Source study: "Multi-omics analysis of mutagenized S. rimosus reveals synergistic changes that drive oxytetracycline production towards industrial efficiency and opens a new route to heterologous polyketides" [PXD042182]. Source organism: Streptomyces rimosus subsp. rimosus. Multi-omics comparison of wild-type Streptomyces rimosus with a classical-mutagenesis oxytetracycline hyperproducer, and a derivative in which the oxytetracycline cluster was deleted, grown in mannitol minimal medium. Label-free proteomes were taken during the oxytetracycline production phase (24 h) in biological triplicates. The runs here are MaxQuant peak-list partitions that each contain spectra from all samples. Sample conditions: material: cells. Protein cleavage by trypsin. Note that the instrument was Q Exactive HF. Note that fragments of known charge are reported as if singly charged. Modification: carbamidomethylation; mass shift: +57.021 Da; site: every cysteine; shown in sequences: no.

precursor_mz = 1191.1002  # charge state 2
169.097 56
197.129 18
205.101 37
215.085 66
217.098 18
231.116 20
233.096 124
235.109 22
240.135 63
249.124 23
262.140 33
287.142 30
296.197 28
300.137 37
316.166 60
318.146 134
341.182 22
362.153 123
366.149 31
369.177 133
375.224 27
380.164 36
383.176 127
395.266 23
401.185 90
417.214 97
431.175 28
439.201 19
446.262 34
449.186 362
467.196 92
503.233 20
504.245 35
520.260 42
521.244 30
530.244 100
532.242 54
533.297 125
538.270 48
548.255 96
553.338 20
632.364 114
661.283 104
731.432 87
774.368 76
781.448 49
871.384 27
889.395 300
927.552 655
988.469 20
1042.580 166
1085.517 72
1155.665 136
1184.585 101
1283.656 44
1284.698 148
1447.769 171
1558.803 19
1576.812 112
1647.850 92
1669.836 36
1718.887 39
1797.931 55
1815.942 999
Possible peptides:
1) MTFSVPAAEYELDPVVVSALDK 99%
PTMs: none
Precursor mass error: -0.6 ppm
Explained intensity: 73%
Backbone bonds with an ion: 18 of 21
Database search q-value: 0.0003
Protein match: Citrate synthase (gltA2, A0ABY3Z882)
Protein's organism: Streptomyces rimosus
Precursor neutral mass: 2380.186 Da
Residues whose order the peaks leave open: M1-T2, P14-V15, D21-K22
Explained peaks:
ion	m/z
y17	1815.942
y9	927.552
b4-H2O	449.186
y13	1447.769
y10	1042.580
y12	1284.698
y11	1155.665
int(PAAE)	369.177
y5	533.297
b2	233.096
b3-H2O	362.153
y6	632.364
y14	1576.812
int(PAAEYE)	661.283
b5-H2O	548.255
b4	467.196
y15	1647.850
y7	731.432
b2-H2O	215.085
int(PAA)	240.135
int(PA)	169.097
y17-H2O	1797.931
int(PAAEY)	532.242
y16	1718.887
a2	205.101
b3	380.164
y4	446.262
y2	262.140
int(PVV)	296.197
y3	375.224
int(PVVV)	395.266
int(TF)	249.124
int(FS)	235.109
int(PVVVSA)	553.338
y14-H2O	1558.803
a4	439.201
int(FS-H2O)	217.098
int(VP)	197.129